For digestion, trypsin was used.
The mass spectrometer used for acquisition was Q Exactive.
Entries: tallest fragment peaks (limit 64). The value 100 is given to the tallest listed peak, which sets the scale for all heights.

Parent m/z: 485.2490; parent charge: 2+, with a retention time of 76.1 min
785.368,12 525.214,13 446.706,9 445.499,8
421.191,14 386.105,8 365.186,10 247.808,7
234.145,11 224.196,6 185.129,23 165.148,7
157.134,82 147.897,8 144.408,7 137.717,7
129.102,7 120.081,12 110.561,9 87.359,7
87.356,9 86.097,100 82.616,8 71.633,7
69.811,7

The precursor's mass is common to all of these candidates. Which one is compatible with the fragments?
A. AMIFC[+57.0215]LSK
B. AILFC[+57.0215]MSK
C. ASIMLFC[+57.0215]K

Which one? B, AILFC[+57.0215]MSK.

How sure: near certain
Annotation: {"86.097": "immonium L/I", "157.134": "a2", "185.129": "b2", "421.191": "internal-LFC[+57.0215]", "525.214": "y4", "120.081": "immonium F", "785.368": "y6", "234.145": "y2", "365.186": "y3", "129.102": "y1-H2O"}